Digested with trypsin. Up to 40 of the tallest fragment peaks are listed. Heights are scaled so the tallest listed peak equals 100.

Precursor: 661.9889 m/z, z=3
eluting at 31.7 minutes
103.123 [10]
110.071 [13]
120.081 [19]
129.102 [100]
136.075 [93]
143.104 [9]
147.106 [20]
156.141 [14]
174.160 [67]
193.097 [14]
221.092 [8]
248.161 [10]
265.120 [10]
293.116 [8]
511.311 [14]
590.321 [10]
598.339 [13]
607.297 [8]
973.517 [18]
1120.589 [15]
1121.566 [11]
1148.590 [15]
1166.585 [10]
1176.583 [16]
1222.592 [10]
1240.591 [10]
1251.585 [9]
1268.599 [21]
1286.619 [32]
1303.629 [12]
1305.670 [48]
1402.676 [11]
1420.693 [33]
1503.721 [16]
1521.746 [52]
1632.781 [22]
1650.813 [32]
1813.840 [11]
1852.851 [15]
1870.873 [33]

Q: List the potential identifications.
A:
- LGYETN(deam)GGAFFLDRGHTK	0.98

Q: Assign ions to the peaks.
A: imm. H (110.071) | imm. F (120.081) | y1-18 (129.102) | imm. Y (136.075) | internal GY-28 (193.097) | internal GY (221.092) | y2 (248.161) | y5 (598.339) | y8 (973.517) | y9 (1120.589) | y12 (1305.670) | y13-18 (1402.676) | y13 (1420.693) | y14-18 (1503.721) | y14 (1521.746) | y15-18 (1632.781) | y16 (1813.840) | y17-18 (1852.851) | y17 (1870.873)

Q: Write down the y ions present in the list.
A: y2, y5, y8, y9, y12, y13, y14, y16 and y17.